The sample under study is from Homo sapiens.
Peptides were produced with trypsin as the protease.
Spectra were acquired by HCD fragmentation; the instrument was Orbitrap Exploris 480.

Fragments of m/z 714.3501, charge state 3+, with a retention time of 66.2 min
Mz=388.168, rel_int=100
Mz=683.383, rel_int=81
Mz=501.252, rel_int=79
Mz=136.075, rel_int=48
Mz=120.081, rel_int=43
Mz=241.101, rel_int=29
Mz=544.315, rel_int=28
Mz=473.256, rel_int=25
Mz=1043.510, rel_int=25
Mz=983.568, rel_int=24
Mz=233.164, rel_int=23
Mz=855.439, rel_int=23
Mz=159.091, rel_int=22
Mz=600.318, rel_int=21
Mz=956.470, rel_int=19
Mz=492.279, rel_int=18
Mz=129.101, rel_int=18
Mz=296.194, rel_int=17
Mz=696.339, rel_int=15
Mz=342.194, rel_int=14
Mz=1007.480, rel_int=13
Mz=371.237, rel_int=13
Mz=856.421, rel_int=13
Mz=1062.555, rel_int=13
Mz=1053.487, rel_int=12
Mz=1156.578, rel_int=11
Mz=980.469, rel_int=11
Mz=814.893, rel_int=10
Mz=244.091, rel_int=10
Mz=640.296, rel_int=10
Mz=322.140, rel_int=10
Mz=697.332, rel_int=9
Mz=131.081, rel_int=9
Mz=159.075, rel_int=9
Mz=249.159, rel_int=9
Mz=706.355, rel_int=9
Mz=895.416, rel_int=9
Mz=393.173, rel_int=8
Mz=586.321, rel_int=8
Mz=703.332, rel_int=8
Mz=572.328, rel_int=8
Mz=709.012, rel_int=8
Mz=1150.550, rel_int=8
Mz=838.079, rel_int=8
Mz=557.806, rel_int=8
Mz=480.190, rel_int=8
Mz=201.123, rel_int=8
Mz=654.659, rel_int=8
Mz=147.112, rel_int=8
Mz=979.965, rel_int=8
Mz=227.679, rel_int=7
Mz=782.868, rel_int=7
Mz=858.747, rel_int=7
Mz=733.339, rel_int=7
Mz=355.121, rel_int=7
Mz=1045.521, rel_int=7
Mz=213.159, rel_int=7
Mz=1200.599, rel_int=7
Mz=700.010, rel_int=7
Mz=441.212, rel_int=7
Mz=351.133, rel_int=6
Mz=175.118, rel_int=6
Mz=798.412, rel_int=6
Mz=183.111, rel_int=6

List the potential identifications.
#1 SAYALC(cam)TFALSTGDPSQPVR, 0.99

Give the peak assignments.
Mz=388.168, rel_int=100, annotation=?
Mz=683.383, rel_int=81, annotation=y6
Mz=501.252, rel_int=79, annotation=?
Mz=136.075, rel_int=48, annotation=immonium Y
Mz=120.081, rel_int=43, annotation=immonium F
Mz=241.101, rel_int=29, annotation=?
Mz=544.315, rel_int=28, annotation=?
Mz=473.256, rel_int=25, annotation=?
Mz=1043.510, rel_int=25, annotation=y10
Mz=983.568, rel_int=24, annotation=?
Mz=233.164, rel_int=23, annotation=?
Mz=855.439, rel_int=23, annotation=y8
Mz=159.091, rel_int=22, annotation=?
Mz=600.318, rel_int=21, annotation=?
Mz=956.470, rel_int=19, annotation=y9
Mz=492.279, rel_int=18, annotation=?
Mz=129.101, rel_int=18, annotation=?
Mz=296.194, rel_int=17, annotation=?
Mz=696.339, rel_int=15, annotation=?
Mz=342.194, rel_int=14, annotation=y6(2+)
Mz=1007.480, rel_int=13, annotation=?
Mz=371.237, rel_int=13, annotation=y3
Mz=856.421, rel_int=13, annotation=?
Mz=1062.555, rel_int=13, annotation=?
Mz=1053.487, rel_int=12, annotation=?
Mz=1156.578, rel_int=11, annotation=y11
Mz=980.469, rel_int=11, annotation=?
Mz=814.893, rel_int=10, annotation=?
Mz=244.091, rel_int=10, annotation=?
Mz=640.296, rel_int=10, annotation=?
Mz=322.140, rel_int=10, annotation=b3
Mz=697.332, rel_int=9, annotation=?
Mz=131.081, rel_int=9, annotation=a2
Mz=159.075, rel_int=9, annotation=b2
Mz=249.159, rel_int=9, annotation=?
Mz=706.355, rel_int=9, annotation=?
Mz=895.416, rel_int=9, annotation=?
Mz=393.173, rel_int=8, annotation=b4
Mz=586.321, rel_int=8, annotation=y5
Mz=703.332, rel_int=8, annotation=?
Mz=572.328, rel_int=8, annotation=?
Mz=709.012, rel_int=8, annotation=?
Mz=1150.550, rel_int=8, annotation=?
Mz=838.079, rel_int=8, annotation=?
Mz=557.806, rel_int=8, annotation=?
Mz=480.190, rel_int=8, annotation=C(cam)TFA internal
Mz=201.123, rel_int=8, annotation=?
Mz=654.659, rel_int=8, annotation=?
Mz=147.112, rel_int=8, annotation=?
Mz=979.965, rel_int=8, annotation=?
Mz=227.679, rel_int=7, annotation=?
Mz=782.868, rel_int=7, annotation=?
Mz=858.747, rel_int=7, annotation=?
Mz=733.339, rel_int=7, annotation=?
Mz=355.121, rel_int=7, annotation=?
Mz=1045.521, rel_int=7, annotation=?
Mz=213.159, rel_int=7, annotation=?
Mz=1200.599, rel_int=7, annotation=?
Mz=700.010, rel_int=7, annotation=?
Mz=441.212, rel_int=7, annotation=?
Mz=351.133, rel_int=6, annotation=?
Mz=175.118, rel_int=6, annotation=y1
Mz=798.412, rel_int=6, annotation=y7
Mz=183.111, rel_int=6, annotation=?

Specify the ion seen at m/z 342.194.
m/z 342.194: y6(2+), the last 6 residues (PSQPVR), charge 2+.

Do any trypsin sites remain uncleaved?
None.

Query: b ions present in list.
b2, b3 and b4.

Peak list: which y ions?
y1, y3, y5, y6, y7, y8, y9, y10 and y11.